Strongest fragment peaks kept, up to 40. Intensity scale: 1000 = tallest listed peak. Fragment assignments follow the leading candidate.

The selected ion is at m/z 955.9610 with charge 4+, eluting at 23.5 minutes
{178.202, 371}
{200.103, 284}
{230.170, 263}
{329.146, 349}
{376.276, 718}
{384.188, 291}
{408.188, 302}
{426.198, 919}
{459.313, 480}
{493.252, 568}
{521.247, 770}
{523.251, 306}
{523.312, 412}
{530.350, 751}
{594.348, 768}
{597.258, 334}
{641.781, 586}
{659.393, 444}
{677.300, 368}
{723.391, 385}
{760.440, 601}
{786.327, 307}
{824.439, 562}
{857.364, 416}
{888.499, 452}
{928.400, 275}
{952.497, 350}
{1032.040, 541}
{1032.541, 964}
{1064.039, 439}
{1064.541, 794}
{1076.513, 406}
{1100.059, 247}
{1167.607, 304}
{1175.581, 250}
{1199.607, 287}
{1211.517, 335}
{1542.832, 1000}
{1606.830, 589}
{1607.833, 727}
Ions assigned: 376.276 [y1]; 523.312 [y2]; 594.348 [y3]; 723.391 [y4]; 824.439 [y5]; 952.497 [y6]; 1606.830 [y14]; 1064.039 [y19^2]; 329.146 [b4]; 426.198 [b5]; 523.251 [b6]; 1211.517 [b14]; 459.313 [y2-CH4SO]; 530.350 [y3-CH4SO]; 659.393 [y4-CH4SO]; 760.440 [y5-CH4SO]; 888.499 [y6-CH4SO]; 1542.832 [y14-CH4SO]; 1032.040 [y19-CH4SO^2]; 408.188 [b5-H2O]; 200.103 [int AAG]; 384.188 [int PASQ]; 521.247 [int PASQH]; 230.170 [intact tag]; 1032.541 [y19-CH4SO^2 13C]; 1064.541 [y19^2 13C]; 1607.833 [y14 13C]
Best hit: SSGPPPPSGSSGSEAAAGAAAPASQHPATGTGAVQTEAM[Oxidation]K[TMT6plex] [90%]
Modifications: oxidation on M39 and a TMT 6/10/11-plex tag on K40; Formula: C155[13C]4H255N46[15N]O60S; Theoretical neutral mass: 3819.8173 Da; Cleavages seen: 12 of 39; Stretches of unproven order: S1-P4, P7-E14, A15-A21, P22-H26, P27-V34

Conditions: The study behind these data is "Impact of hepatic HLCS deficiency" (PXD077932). The sample was obtained from Mus musculus. Conditions of this sample: run type: fraction series; material: liver; genotype: Hlcs floxed; time: 24 h fasted; tmt mix: eGFP-injected control and iCre-injected Hlcs liver knockout; fraction: 2. Proteins were proteolysed with trypsin. Which instrument and fragmentation? Orbitrap Fusion Lumos and HCD.